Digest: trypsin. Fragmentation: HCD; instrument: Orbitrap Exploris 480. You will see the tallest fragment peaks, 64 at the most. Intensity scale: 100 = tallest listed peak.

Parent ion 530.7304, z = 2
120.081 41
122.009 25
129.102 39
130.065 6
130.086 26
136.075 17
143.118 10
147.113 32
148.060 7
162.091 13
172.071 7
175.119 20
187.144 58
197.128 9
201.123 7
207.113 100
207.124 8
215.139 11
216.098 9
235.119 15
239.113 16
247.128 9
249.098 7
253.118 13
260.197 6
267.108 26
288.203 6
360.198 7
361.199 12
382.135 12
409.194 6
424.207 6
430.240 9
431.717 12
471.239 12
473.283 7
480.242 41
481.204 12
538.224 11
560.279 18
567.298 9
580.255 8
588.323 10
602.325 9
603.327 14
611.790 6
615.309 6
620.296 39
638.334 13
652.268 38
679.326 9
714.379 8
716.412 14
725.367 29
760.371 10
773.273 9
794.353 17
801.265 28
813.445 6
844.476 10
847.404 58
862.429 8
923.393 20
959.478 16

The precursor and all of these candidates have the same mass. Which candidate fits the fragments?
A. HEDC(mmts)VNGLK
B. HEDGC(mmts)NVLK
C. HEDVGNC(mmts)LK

Answer: C

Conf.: 99%
Peak labels: y1 = 147.113 | y2 = 260.197 | y3 = 409.194 | y5 = 580.255 | y6 = 679.326 | y7 = 794.353 | y8 = 923.393 | b2 = 267.108 | b3 = 382.135 | b4 = 481.204 | b5 = 538.224 | b6 = 652.268 | b7 = 801.265 | y1-H2O = 129.102 | y1-NH3 = 130.086 | b2-H2O = 249.098 | a2 = 239.113 | a7 = 773.273